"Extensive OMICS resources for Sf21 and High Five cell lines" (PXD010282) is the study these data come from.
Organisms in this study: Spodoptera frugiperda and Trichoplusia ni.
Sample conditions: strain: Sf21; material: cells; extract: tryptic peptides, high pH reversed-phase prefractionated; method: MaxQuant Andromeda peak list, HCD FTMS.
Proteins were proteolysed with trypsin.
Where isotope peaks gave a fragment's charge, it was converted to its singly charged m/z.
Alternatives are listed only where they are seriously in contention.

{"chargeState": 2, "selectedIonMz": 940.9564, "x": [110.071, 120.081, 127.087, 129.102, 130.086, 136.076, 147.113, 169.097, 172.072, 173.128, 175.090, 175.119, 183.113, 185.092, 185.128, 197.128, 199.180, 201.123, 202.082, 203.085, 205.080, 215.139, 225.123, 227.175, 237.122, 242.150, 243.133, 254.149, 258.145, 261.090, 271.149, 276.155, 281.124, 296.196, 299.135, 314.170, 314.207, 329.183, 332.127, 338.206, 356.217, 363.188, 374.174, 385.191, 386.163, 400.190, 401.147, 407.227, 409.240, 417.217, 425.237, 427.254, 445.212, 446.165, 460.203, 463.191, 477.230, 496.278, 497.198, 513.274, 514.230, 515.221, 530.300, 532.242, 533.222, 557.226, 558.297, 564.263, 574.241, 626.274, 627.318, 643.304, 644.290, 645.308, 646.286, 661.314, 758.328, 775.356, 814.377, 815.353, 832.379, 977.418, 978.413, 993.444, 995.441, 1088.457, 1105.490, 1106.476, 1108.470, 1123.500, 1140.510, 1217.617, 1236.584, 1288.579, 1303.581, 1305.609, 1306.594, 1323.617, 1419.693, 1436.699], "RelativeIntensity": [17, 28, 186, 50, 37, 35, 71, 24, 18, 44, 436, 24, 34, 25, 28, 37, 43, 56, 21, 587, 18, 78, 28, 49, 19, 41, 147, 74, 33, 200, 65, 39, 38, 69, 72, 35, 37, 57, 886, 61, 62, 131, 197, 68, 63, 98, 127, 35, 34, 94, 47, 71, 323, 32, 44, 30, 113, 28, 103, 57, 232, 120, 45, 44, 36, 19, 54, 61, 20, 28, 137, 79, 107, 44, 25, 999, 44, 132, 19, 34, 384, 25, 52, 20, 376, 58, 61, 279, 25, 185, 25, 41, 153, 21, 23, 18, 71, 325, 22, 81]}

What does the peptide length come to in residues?
17 residues long.

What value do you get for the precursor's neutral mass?
It comes to 1879.898 Da, via (m/z − 1.00728) × 2.

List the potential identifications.
AMELLSIQYGNPSNSEK, very strong

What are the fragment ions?
- y1-18, 129.102
- y1-17, 130.086
- imm(Y), 136.076
- y1, 147.113
- internal GN, 172.072
- internal LS-28, 173.128
- a2, 175.090
- internal LS-18, 183.113
- internal PS, 185.092
- internal LL-28, 199.180
- internal LS, 201.123
- internal SN, 202.082
- b2, 203.085
- internal EL-28, 215.139
- internal EL-18, 225.123
- internal LL, 227.175
- internal IQ, 242.150
- internal EL, 243.133
- y2-18, 258.145
- internal ME, 261.090
- y2, 276.155
- internal NPS-18, 281.124
- internal LLS-18, 296.196
- internal NPS, 299.135
- internal LLS, 314.207
- internal SIQ, 329.183
- b3, 332.127
- internal ELL-18, 338.206
- internal ELL, 356.217
- y3, 363.188
- internal MEL, 374.174
- a4, 417.217
- b4, 445.212
- y4-17, 460.203
- internal QYGN, 463.191
- y4, 477.230
- a5, 530.300
- b5, 558.297
- y5, 564.263
- b6-18, 627.318
- y6-18, 643.304
- y6-17, 644.290
- y6, 661.314
- y7-17, 758.328
- y7, 775.356
- y8-17, 815.353
- y8, 832.379
- y9-17, 978.413
- y9, 995.441
- y10-18, 1105.490
- y10-17, 1106.476
- y10, 1123.500
- y11, 1236.584
- y12-18, 1305.609
- y12-17, 1306.594
- y12, 1323.617
- y13, 1436.699

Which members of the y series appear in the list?
y1, y2, y3, y4, y5, y6, y7, y8, y9, y10, y11, y12 and y13.